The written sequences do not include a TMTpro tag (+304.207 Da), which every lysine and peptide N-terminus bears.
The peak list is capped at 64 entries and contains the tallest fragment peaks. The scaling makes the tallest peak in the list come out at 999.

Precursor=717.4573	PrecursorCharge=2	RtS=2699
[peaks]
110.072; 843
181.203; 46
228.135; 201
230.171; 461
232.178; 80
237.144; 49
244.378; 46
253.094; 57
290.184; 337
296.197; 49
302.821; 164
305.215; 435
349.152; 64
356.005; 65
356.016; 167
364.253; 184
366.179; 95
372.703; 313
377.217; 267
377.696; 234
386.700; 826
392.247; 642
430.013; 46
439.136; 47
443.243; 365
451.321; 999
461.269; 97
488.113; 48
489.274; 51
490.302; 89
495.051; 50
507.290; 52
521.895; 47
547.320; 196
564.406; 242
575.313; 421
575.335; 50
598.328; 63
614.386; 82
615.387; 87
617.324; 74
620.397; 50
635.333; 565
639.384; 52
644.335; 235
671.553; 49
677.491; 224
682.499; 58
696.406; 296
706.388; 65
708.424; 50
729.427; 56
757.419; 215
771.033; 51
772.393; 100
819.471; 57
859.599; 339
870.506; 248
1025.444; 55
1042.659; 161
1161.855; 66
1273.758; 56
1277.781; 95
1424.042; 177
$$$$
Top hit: SHLDLIK
Estimated probability: 0.75
Lower-ranked matches: SHLDLLK (0.10); something else (0.15)
These differ only by I and L, which have the same mass.
Precursor neutral mass: 1432.900 Da
Fragment assignments (first sequence): y1 451.321, imm. H 110.072, b1 392.247, tag ion 305.215, b5 870.506, y2 564.406, y3 677.491, b4 757.419, a1 364.253, y6 1042.659, internal HLD 366.179, a4 729.427

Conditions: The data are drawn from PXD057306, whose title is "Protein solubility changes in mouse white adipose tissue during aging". The sample derives from Mus musculus. Experimental condition: run type: fraction series; material: white adipose tissue; fraction: basic pH reverse phase fraction 40. Protease used: trypsin. The fragmentation method was HCD, and the measurements were made on Q Exactive HF.